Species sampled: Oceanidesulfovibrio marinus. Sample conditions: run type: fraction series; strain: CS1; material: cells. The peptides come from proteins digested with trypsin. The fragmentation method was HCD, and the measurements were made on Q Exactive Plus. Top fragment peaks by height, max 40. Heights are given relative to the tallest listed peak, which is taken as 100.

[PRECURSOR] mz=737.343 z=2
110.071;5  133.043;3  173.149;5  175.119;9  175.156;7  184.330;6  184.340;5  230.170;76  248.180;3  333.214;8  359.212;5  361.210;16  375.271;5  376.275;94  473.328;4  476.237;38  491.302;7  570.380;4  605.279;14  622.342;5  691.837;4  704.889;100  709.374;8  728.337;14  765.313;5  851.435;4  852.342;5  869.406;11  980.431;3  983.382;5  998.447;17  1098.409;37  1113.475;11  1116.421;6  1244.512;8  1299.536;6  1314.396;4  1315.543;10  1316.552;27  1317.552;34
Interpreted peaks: 376.275: y1 +K[TMT6plex], 491.302: y2 +D, 622.342: y3 +M, 709.374: y4 +S, 869.406: y5 +C[Carbamidomethyl], 998.447: y6 +E, 1113.475: y7 +D, 361.210: b1 +[TMT6plex]-M, 476.237: b2 +D, 605.279: b3 +E, 765.313: b4 +C[Carbamidomethyl], 852.342: b5 +S, 983.382: b6 +M, 1098.409: b7 +D, 980.431: y6-H2O, 333.214: a1, 728.337: parent-H2O(2+), 133.043: C(cam) immonium, 230.170: tag ion
Possible peptides:
  [TMT6plex]-MDEC[Carbamidomethyl]SMDK[TMT6plex] - near certain
Elemental formula: C53[13C]8H102N12[15N]2O21S3 | Matched intensity: 59% | Bond coverage: 7 of 7 | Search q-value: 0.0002 | Neutral mass: 1472.671 Da | Residues the ladder does not order: none